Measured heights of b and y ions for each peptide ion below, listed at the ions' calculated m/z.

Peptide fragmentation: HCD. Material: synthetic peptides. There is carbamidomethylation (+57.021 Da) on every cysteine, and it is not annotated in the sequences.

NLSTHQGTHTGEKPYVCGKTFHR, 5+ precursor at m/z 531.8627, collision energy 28
mz:175.119 RelativeIntensity:454 assignment:y1
mz:228.134 RelativeIntensity:999 assignment:b2
mz:280.651 RelativeIntensity:235 assignment:y4(2+)
mz:312.178 RelativeIntensity:188 assignment:y2
mz:416.214 RelativeIntensity:121 assignment:b4
mz:422.213 RelativeIntensity:521 assignment:y10(3+)
mz:453.224 RelativeIntensity:358 assignment:y7(2+)
mz:459.246 RelativeIntensity:252 assignment:y3
mz:488.733 RelativeIntensity:142 assignment:b9(2+)
mz:496.911 RelativeIntensity:114 assignment:b14(3+)
mz:502.758 RelativeIntensity:218 assignment:y8(2+)
mz:526.933 RelativeIntensity:248 assignment:y13(3+)
mz:553.273 RelativeIntensity:180 assignment:b5
mz:560.294 RelativeIntensity:418 assignment:y4
mz:560.616 RelativeIntensity:641 assignment:y14(3+)
mz:584.288 RelativeIntensity:149 assignment:b16(3+)
mz:584.290 RelativeIntensity:149 assignment:y9(2+)
mz:606.302 RelativeIntensity:505 assignment:y15(3+)
mz:632.816 RelativeIntensity:886 assignment:y10(2+)
mz:658.992 RelativeIntensity:554 assignment:y17(3+)
mz:696.337 RelativeIntensity:453 assignment:b13(2+)
mz:701.678 RelativeIntensity:569 assignment:y18(3+)
mz:745.410 RelativeIntensity:252 assignment:y6
mz:747.364 RelativeIntensity:305 assignment:y19(3+)
mz:840.420 RelativeIntensity:269 assignment:y14(2+)

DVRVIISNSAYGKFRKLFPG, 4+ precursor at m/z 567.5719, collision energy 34
mz:173.092 RelativeIntensity:882 assignment:y2
mz:215.103 RelativeIntensity:52 assignment:b2
mz:292.182 RelativeIntensity:30 assignment:b5(2+)
mz:320.160 RelativeIntensity:130 assignment:y3
mz:371.204 RelativeIntensity:53 assignment:b3
mz:470.272 RelativeIntensity:414 assignment:b4
mz:492.777 RelativeIntensity:50 assignment:b9(2+)
mz:525.316 RelativeIntensity:98 assignment:y9(2+)
mz:562.310 RelativeIntensity:38 assignment:y15(3+)
mz:583.356 RelativeIntensity:999 assignment:b5
mz:606.848 RelativeIntensity:278 assignment:y10(2+)
mz:638.338 RelativeIntensity:34 assignment:b12(2+)
mz:642.367 RelativeIntensity:196 assignment:y11(2+)
mz:685.883 RelativeIntensity:328 assignment:y12(2+)
mz:696.440 RelativeIntensity:307 assignment:b6
mz:717.441 RelativeIntensity:51 assignment:y6
mz:742.904 RelativeIntensity:176 assignment:y13(2+)
mz:783.472 RelativeIntensity:208 assignment:b7
mz:786.420 RelativeIntensity:376 assignment:y14(2+)
mz:842.962 RelativeIntensity:54 assignment:y15(2+)
mz:864.509 RelativeIntensity:74 assignment:y7
mz:897.515 RelativeIntensity:55 assignment:b8
mz:1049.625 RelativeIntensity:72 assignment:y9

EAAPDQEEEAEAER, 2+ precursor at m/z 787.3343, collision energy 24
mz:175.119 RelativeIntensity:15 assignment:y1
mz:201.087 RelativeIntensity:50 assignment:b2
mz:272.124 RelativeIntensity:43 assignment:b3
mz:304.162 RelativeIntensity:15 assignment:y2
mz:369.177 RelativeIntensity:1 assignment:b4
mz:375.199 RelativeIntensity:39 assignment:y3
mz:484.204 RelativeIntensity:4 assignment:b5
mz:504.241 RelativeIntensity:27 assignment:y4
mz:545.736 RelativeIntensity:7 assignment:y9(2+)
mz:575.278 RelativeIntensity:39 assignment:y5
mz:603.249 RelativeIntensity:3 assignment:y10(2+)
mz:612.262 RelativeIntensity:7 assignment:b6
mz:651.776 RelativeIntensity:999 assignment:y11(2+)
mz:687.294 RelativeIntensity:307 assignment:y12(2+)
mz:704.321 RelativeIntensity:35 assignment:y6
mz:722.813 RelativeIntensity:5 assignment:y13(2+)
mz:741.305 RelativeIntensity:8 assignment:b7
mz:833.364 RelativeIntensity:61 assignment:y7
mz:870.348 RelativeIntensity:4 assignment:b8
mz:962.406 RelativeIntensity:61 assignment:y8
mz:999.390 RelativeIntensity:7 assignment:b9
mz:1070.427 RelativeIntensity:4 assignment:b10
mz:1090.465 RelativeIntensity:28 assignment:y9
mz:1199.470 RelativeIntensity:6 assignment:b11
mz:1205.492 RelativeIntensity:26 assignment:y10
mz:1270.507 RelativeIntensity:1 assignment:b12
mz:1302.544 RelativeIntensity:135 assignment:y11
mz:1373.582 RelativeIntensity:8 assignment:y12
mz:1399.550 RelativeIntensity:2 assignment:b13
mz:1444.619 RelativeIntensity:1 assignment:y13

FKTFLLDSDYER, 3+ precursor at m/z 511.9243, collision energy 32
mz:175.119 RelativeIntensity:244 assignment:y1
mz:234.116 RelativeIntensity:24 assignment:y3(2+)
mz:276.171 RelativeIntensity:136 assignment:b2
mz:291.630 RelativeIntensity:8 assignment:y4(2+)
mz:304.162 RelativeIntensity:143 assignment:y2
mz:319.189 RelativeIntensity:16 assignment:b5(2+)
mz:335.146 RelativeIntensity:24 assignment:y5(2+)
mz:375.731 RelativeIntensity:3 assignment:b6(2+)
mz:377.218 RelativeIntensity:61 assignment:b3
mz:392.659 RelativeIntensity:7 assignment:y6(2+)
mz:433.245 RelativeIntensity:14 assignment:b7(2+)
mz:467.225 RelativeIntensity:762 assignment:y3
mz:524.287 RelativeIntensity:105 assignment:b4
mz:534.274 RelativeIntensity:2 assignment:b9(2+)
mz:582.252 RelativeIntensity:388 assignment:y4
mz:637.371 RelativeIntensity:351 assignment:b5
mz:669.284 RelativeIntensity:762 assignment:y5
mz:693.849 RelativeIntensity:17 assignment:y11(2+)
mz:750.455 RelativeIntensity:45 assignment:b6
mz:784.311 RelativeIntensity:999 assignment:y6
mz:865.482 RelativeIntensity:25 assignment:b7
mz:897.395 RelativeIntensity:142 assignment:y7
mz:1010.479 RelativeIntensity:16 assignment:y8
mz:1067.541 RelativeIntensity:6 assignment:b9
mz:1157.547 RelativeIntensity:3 assignment:y9

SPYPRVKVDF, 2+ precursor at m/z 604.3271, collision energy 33
mz:166.086 RelativeIntensity:671 assignment:y1
mz:185.092 RelativeIntensity:438 assignment:b2
mz:281.113 RelativeIntensity:628 assignment:y2
mz:348.155 RelativeIntensity:160 assignment:b3
mz:414.740 RelativeIntensity:112 assignment:b7(2+)
mz:430.753 RelativeIntensity:66 assignment:y7(2+)
mz:464.274 RelativeIntensity:352 assignment:b8(2+)
mz:508.277 RelativeIntensity:209 assignment:y4
mz:512.285 RelativeIntensity:202 assignment:y8(2+)
mz:521.788 RelativeIntensity:548 assignment:b9(2+)
mz:560.811 RelativeIntensity:312 assignment:y9(2+)
mz:601.309 RelativeIntensity:58 assignment:b5
mz:700.378 RelativeIntensity:69 assignment:b6
mz:828.473 RelativeIntensity:507 assignment:b7
mz:860.499 RelativeIntensity:999 assignment:y7
mz:927.541 RelativeIntensity:233 assignment:b8
mz:1023.562 RelativeIntensity:389 assignment:y8
mz:1042.568 RelativeIntensity:99 assignment:b9

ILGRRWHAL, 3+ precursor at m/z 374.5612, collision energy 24
mz:132.102 RelativeIntensity:50 assignment:y1
mz:203.139 RelativeIntensity:43 assignment:y2
mz:298.703 RelativeIntensity:10 assignment:b5(2+)
mz:340.198 RelativeIntensity:7 assignment:y3
mz:448.254 RelativeIntensity:271 assignment:y7(2+)
mz:460.272 RelativeIntensity:312 assignment:b7(2+)
mz:495.791 RelativeIntensity:183 assignment:b8(2+)
mz:504.796 RelativeIntensity:999 assignment:y8(2+)

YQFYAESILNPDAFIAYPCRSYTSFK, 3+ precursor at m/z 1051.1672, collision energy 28
mz:147.113 RelativeIntensity:20 assignment:y1
mz:292.129 RelativeIntensity:999 assignment:b2
mz:294.181 RelativeIntensity:35 assignment:y2
mz:381.213 RelativeIntensity:42 assignment:y3
mz:439.198 RelativeIntensity:424 assignment:b3
mz:482.261 RelativeIntensity:42 assignment:y4
mz:573.274 RelativeIntensity:25 assignment:y9(2+)
mz:602.261 RelativeIntensity:48 assignment:b4
mz:654.806 RelativeIntensity:23 assignment:y10(2+)
mz:673.298 RelativeIntensity:62 assignment:b5
mz:690.324 RelativeIntensity:35 assignment:y11(2+)
mz:732.356 RelativeIntensity:19 assignment:y6
mz:746.866 RelativeIntensity:11 assignment:y12(2+)
mz:802.341 RelativeIntensity:51 assignment:b6
mz:820.401 RelativeIntensity:9 assignment:y13(2+)
mz:855.919 RelativeIntensity:53 assignment:y14(2+)
mz:888.457 RelativeIntensity:15 assignment:y7
mz:889.373 RelativeIntensity:26 assignment:b7
mz:961.959 RelativeIntensity:293 assignment:y16(2+)
mz:1002.457 RelativeIntensity:33 assignment:b8
mz:1018.980 RelativeIntensity:242 assignment:y17(2+)
mz:1075.522 RelativeIntensity:295 assignment:y18(2+)
mz:1115.541 RelativeIntensity:15 assignment:b9
mz:1132.064 RelativeIntensity:99 assignment:y19(2+)
mz:1145.541 RelativeIntensity:189 assignment:y9
mz:1175.580 RelativeIntensity:195 assignment:y20(2+)
mz:1240.102 RelativeIntensity:137 assignment:y21(2+)
mz:1275.620 RelativeIntensity:166 assignment:y22(2+)
mz:1308.604 RelativeIntensity:75 assignment:y10
mz:1357.152 RelativeIntensity:99 assignment:y23(2+)
mz:1379.641 RelativeIntensity:88 assignment:y11
mz:1430.686 RelativeIntensity:98 assignment:y24(2+)
mz:1492.725 RelativeIntensity:35 assignment:y12
mz:1494.715 RelativeIntensity:16 assignment:y25(2+)
mz:1639.794 RelativeIntensity:23 assignment:y13
mz:1710.831 RelativeIntensity:18 assignment:y14
mz:1922.911 RelativeIntensity:36 assignment:y16

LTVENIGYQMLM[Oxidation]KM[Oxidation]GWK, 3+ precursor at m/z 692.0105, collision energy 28
mz:147.113 RelativeIntensity:84 assignment:y1
mz:215.139 RelativeIntensity:444 assignment:b2
mz:314.207 RelativeIntensity:10 assignment:b3
mz:333.192 RelativeIntensity:12 assignment:y2
mz:390.214 RelativeIntensity:50 assignment:y3
mz:443.250 RelativeIntensity:25 assignment:b4
mz:537.249 RelativeIntensity:23 assignment:y4
mz:557.293 RelativeIntensity:77 assignment:b5
mz:592.785 RelativeIntensity:16 assignment:y9(2+)
mz:665.344 RelativeIntensity:80 assignment:y5
mz:674.317 RelativeIntensity:89 assignment:y10(2+)
mz:702.827 RelativeIntensity:491 assignment:y11(2+)
mz:759.369 RelativeIntensity:180 assignment:y12(2+)
mz:812.379 RelativeIntensity:40 assignment:y6
mz:816.391 RelativeIntensity:440 assignment:y13(2+)
mz:880.912 RelativeIntensity:688 assignment:y14(2+)
mz:925.463 RelativeIntensity:71 assignment:y7
mz:930.446 RelativeIntensity:999 assignment:y15(2+)
mz:964.459 RelativeIntensity:22 assignment:b16(2+)
mz:980.970 RelativeIntensity:358 assignment:y16(2+)
mz:1056.504 RelativeIntensity:47 assignment:y8
mz:1184.562 RelativeIntensity:41 assignment:y9
mz:1404.647 RelativeIntensity:57 assignment:y11

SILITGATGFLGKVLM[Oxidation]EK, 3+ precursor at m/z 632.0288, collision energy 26
mz:147.113 RelativeIntensity:16 assignment:y1
mz:201.123 RelativeIntensity:355 assignment:b2
mz:276.155 RelativeIntensity:8 assignment:y2
mz:314.207 RelativeIntensity:338 assignment:b3
mz:410.733 RelativeIntensity:2 assignment:y7(2+)
mz:423.191 RelativeIntensity:13 assignment:y3
mz:427.292 RelativeIntensity:67 assignment:b4
mz:467.276 RelativeIntensity:3 assignment:y8(2+)
mz:528.339 RelativeIntensity:32 assignment:b5
mz:536.275 RelativeIntensity:17 assignment:y4
mz:540.810 RelativeIntensity:3 assignment:y9(2+)
mz:569.320 RelativeIntensity:26 assignment:y10(2+)
mz:619.844 RelativeIntensity:44 assignment:y11(2+)
mz:635.343 RelativeIntensity:10 assignment:y5
mz:655.363 RelativeIntensity:47 assignment:y12(2+)
mz:683.874 RelativeIntensity:355 assignment:y13(2+)
mz:734.397 RelativeIntensity:999 assignment:y14(2+)
mz:763.438 RelativeIntensity:7 assignment:y6
mz:790.939 RelativeIntensity:539 assignment:y15(2+)
mz:820.460 RelativeIntensity:37 assignment:y7
mz:847.482 RelativeIntensity:734 assignment:y16(2+)
mz:874.487 RelativeIntensity:3 assignment:b17(2+)
mz:933.544 RelativeIntensity:17 assignment:y8
mz:1080.612 RelativeIntensity:7 assignment:y9
mz:1137.634 RelativeIntensity:14 assignment:y10
mz:1238.681 RelativeIntensity:11 assignment:y11

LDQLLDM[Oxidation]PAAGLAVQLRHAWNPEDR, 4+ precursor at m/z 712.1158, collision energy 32
mz:175.119 RelativeIntensity:351 assignment:y1
mz:229.118 RelativeIntensity:254 assignment:b2
mz:290.146 RelativeIntensity:126 assignment:y2
mz:357.177 RelativeIntensity:601 assignment:b3
mz:470.261 RelativeIntensity:207 assignment:b4
mz:516.241 RelativeIntensity:92 assignment:y4
mz:568.969 RelativeIntensity:26 assignment:y14(3+)
mz:583.345 RelativeIntensity:75 assignment:b5
mz:587.976 RelativeIntensity:27 assignment:y15(3+)
mz:611.655 RelativeIntensity:20 assignment:y16(3+)
mz:630.284 RelativeIntensity:40 assignment:y5
mz:635.334 RelativeIntensity:48 assignment:y17(3+)
mz:647.326 RelativeIntensity:61 assignment:y10(2+)
mz:667.685 RelativeIntensity:352 assignment:y18(3+)
mz:698.372 RelativeIntensity:98 assignment:b6
mz:711.355 RelativeIntensity:160 assignment:y11(2+)
mz:716.697 RelativeIntensity:91 assignment:y19(3+)
mz:760.889 RelativeIntensity:203 assignment:y12(2+)
mz:792.734 RelativeIntensity:32 assignment:y21(3+)
mz:796.408 RelativeIntensity:394 assignment:y13(2+)
mz:809.758 RelativeIntensity:27 assignment:b22(3+)
mz:830.429 RelativeIntensity:59 assignment:y22(3+)
mz:845.407 RelativeIntensity:161 assignment:b7
mz:852.950 RelativeIntensity:144 assignment:y14(2+)
mz:881.461 RelativeIntensity:722 assignment:y15(2+)
mz:887.401 RelativeIntensity:33 assignment:y7
mz:916.979 RelativeIntensity:723 assignment:y16(2+)
mz:952.498 RelativeIntensity:232 assignment:y17(2+)
mz:1001.024 RelativeIntensity:999 assignment:y18(2+)
mz:1074.542 RelativeIntensity:36 assignment:y19(2+)
mz:1132.055 RelativeIntensity:57 assignment:y20(2+)

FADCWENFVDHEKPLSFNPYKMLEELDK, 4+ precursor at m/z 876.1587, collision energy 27
mz:147.113 RelativeIntensity:78 assignment:y1
mz:219.113 RelativeIntensity:250 assignment:b2
mz:262.140 RelativeIntensity:26 assignment:y2
mz:334.140 RelativeIntensity:138 assignment:b3
mz:375.224 RelativeIntensity:30 assignment:y3
mz:494.170 RelativeIntensity:62 assignment:b4
mz:504.266 RelativeIntensity:50 assignment:y4
mz:633.309 RelativeIntensity:87 assignment:y5
mz:633.326 RelativeIntensity:87 assignment:y10(2+)
mz:680.250 RelativeIntensity:33 assignment:b5
mz:740.045 RelativeIntensity:34 assignment:y18(3+)
mz:746.393 RelativeIntensity:34 assignment:y6
mz:763.882 RelativeIntensity:32 assignment:y12(2+)
mz:778.388 RelativeIntensity:31 assignment:y19(3+)
mz:809.292 RelativeIntensity:27 assignment:b6
mz:811.410 RelativeIntensity:40 assignment:y20(3+)
mz:860.433 RelativeIntensity:34 assignment:y21(3+)
mz:877.434 RelativeIntensity:999 assignment:y7
mz:912.466 RelativeIntensity:96 assignment:y15(2+)
mz:941.462 RelativeIntensity:102 assignment:y23(3+)
mz:1003.488 RelativeIntensity:125 assignment:y24(3+)
mz:1005.529 RelativeIntensity:50 assignment:y8
mz:1056.832 RelativeIntensity:40 assignment:y25(3+)
mz:1095.174 RelativeIntensity:160 assignment:y26(3+)
mz:1109.564 RelativeIntensity:31 assignment:y18(2+)
mz:1119.174 RelativeIntensity:107 assignment:b27(3+)
mz:1265.645 RelativeIntensity:52 assignment:y10

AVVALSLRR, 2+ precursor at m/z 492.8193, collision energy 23
mz:171.113 RelativeIntensity:416 assignment:b2
mz:175.119 RelativeIntensity:999 assignment:y1
mz:270.181 RelativeIntensity:323 assignment:b3
mz:322.714 RelativeIntensity:51 assignment:y5(2+)
mz:331.220 RelativeIntensity:61 assignment:y2
mz:341.218 RelativeIntensity:265 assignment:b4
mz:358.232 RelativeIntensity:102 assignment:y6(2+)
mz:407.767 RelativeIntensity:584 assignment:y7(2+)
mz:444.304 RelativeIntensity:48 assignment:y3
mz:454.302 RelativeIntensity:107 assignment:b5
mz:457.301 RelativeIntensity:85 assignment:y8(2+)
mz:531.336 RelativeIntensity:237 assignment:y4
mz:644.420 RelativeIntensity:114 assignment:y5
mz:715.457 RelativeIntensity:125 assignment:y6
mz:810.520 RelativeIntensity:607 assignment:b8
mz:814.526 RelativeIntensity:89 assignment:y7

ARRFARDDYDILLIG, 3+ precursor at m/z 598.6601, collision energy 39
mz:189.123 RelativeIntensity:220 assignment:y2
mz:228.146 RelativeIntensity:18 assignment:b2
mz:379.730 RelativeIntensity:90 assignment:b6(2+)
mz:384.247 RelativeIntensity:22 assignment:b3
mz:437.244 RelativeIntensity:241 assignment:b7(2+)
mz:494.757 RelativeIntensity:186 assignment:b8(2+)
mz:576.289 RelativeIntensity:61 assignment:b9(2+)
mz:602.352 RelativeIntensity:15 assignment:b5
mz:633.802 RelativeIntensity:999 assignment:b10(2+)
mz:690.344 RelativeIntensity:294 assignment:b11(2+)
mz:746.886 RelativeIntensity:281 assignment:b12(2+)
mz:803.428 RelativeIntensity:67 assignment:b13(2+)
mz:873.480 RelativeIntensity:11 assignment:b7

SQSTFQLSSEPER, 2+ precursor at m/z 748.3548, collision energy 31
mz:175.119 RelativeIntensity:119 assignment:y1
mz:216.098 RelativeIntensity:682 assignment:b2
mz:303.130 RelativeIntensity:153 assignment:b3
mz:304.162 RelativeIntensity:6 assignment:y2
mz:401.214 RelativeIntensity:582 assignment:y3
mz:404.178 RelativeIntensity:30 assignment:b4
mz:473.235 RelativeIntensity:6 assignment:y8(2+)
mz:530.257 RelativeIntensity:125 assignment:y4
mz:551.246 RelativeIntensity:44 assignment:b5
mz:617.289 RelativeIntensity:302 assignment:y5
mz:679.305 RelativeIntensity:28 assignment:b6
mz:704.321 RelativeIntensity:999 assignment:y6
mz:792.389 RelativeIntensity:35 assignment:b7
mz:817.405 RelativeIntensity:851 assignment:y7
mz:879.421 RelativeIntensity:6 assignment:b8
mz:945.464 RelativeIntensity:755 assignment:y8
mz:1092.532 RelativeIntensity:593 assignment:y9
mz:1193.580 RelativeIntensity:331 assignment:y10
mz:1280.612 RelativeIntensity:747 assignment:y11